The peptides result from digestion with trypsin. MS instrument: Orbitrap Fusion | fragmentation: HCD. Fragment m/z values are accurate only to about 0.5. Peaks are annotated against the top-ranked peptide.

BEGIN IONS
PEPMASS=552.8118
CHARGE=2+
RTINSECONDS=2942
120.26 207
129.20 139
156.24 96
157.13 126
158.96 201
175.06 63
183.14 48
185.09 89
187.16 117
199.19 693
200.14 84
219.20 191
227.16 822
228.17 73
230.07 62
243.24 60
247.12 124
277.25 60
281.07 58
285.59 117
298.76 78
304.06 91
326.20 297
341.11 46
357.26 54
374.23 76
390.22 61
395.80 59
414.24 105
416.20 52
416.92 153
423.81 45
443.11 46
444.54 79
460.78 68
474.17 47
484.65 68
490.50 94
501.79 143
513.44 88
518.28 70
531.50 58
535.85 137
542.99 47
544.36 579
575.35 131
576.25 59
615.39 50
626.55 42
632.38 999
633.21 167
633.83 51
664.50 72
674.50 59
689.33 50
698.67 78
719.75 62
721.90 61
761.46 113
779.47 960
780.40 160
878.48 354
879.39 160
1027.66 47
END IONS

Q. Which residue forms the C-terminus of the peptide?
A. R, that is, arginine.

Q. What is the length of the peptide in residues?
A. A total of 11 residues.

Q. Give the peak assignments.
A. y7 (632.38) | y8 (779.47) | b2 (227.16) | a2 (199.19) | y9 (878.48) | b3 (326.20) | Imm-F (120.26) | y7 13C (633.21) | y8 13C (780.40) | y9 13C (879.39) | y6 (575.35) | y1-H2O (157.13) | y8-H2O (761.46) | y4-NH3 (414.24) | y5 (518.28) | y1 (175.06) | y8++ (390.22) | b7 (674.50) | y6 13C (576.25) | y7-NH3 (615.39)

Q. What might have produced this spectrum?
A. LLVFGGSQGAR
Reliability: secure, 99%
Lower-ranked matches: n/a